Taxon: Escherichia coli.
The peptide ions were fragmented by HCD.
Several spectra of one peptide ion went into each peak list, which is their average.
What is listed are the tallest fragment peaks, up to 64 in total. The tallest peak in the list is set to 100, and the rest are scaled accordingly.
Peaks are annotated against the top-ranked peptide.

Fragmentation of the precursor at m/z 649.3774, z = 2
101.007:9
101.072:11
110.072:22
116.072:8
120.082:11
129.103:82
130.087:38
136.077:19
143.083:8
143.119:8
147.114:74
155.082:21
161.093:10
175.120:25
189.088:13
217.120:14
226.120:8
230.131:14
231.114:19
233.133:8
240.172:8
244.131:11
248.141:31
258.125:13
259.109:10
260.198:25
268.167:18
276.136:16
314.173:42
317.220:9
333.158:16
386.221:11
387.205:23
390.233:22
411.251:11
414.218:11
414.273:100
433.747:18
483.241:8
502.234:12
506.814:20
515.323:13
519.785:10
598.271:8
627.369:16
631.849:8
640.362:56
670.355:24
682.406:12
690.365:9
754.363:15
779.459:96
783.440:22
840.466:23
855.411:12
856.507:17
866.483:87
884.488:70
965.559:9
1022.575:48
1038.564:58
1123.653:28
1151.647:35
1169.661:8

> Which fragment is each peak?
* 129.10 = y1-18
* 130.09 = y1-17
* 143.12 = a2
* 147.11 = y1
* 155.08 = int(PG)
* 260.20 = y2
* 268.17 = int(PGL)
* 317.22 = y3
* 414.27 = y4
* 433.75 = b8-18^2
* 506.81 = y9^2
* 515.32 = y5
* 519.79 = b10^2
* 670.36 = b6
* 783.44 = b7
* 866.48 = b8-18
* 884.49 = b8
* 1038.56 = b10
* 1123.65 = a11
* 1151.65 = b11

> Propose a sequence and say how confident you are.
LGDRVEITPGLK
Estimated confidence: high, 99%

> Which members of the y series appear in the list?
y1, y2, y3, y4, y5 and y9.